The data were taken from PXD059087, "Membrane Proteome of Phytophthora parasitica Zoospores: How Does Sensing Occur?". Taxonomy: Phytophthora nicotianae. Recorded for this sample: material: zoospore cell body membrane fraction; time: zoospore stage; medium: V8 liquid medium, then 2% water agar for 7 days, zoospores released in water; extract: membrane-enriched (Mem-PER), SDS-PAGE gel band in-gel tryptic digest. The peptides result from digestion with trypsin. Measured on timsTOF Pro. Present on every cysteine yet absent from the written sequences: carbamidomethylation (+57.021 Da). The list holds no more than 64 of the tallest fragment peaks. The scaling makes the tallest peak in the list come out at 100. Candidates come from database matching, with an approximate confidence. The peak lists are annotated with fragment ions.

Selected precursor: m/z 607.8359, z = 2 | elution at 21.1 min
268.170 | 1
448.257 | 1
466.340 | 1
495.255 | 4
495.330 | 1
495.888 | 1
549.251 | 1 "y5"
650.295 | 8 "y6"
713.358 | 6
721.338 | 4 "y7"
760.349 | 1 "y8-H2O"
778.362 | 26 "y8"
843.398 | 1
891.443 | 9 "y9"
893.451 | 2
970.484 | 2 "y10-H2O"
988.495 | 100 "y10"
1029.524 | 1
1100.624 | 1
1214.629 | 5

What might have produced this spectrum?
LIPLGATTGN(+0.98)EK (probable)

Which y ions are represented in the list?
y5, y6, y7, y8, y9 and y10.

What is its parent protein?
Cation-transporting P-type ATPase N-terminal domain-containing protein (L916_05273, W2JFA5), residues 974 to 985; number of other genes with the same peptide: 2.

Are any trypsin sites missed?
Zero.

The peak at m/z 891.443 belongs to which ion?
The peak at m/z 891.443 belongs to y9, i.e. the last 9 residues (LGATTGNEK), charge 1+.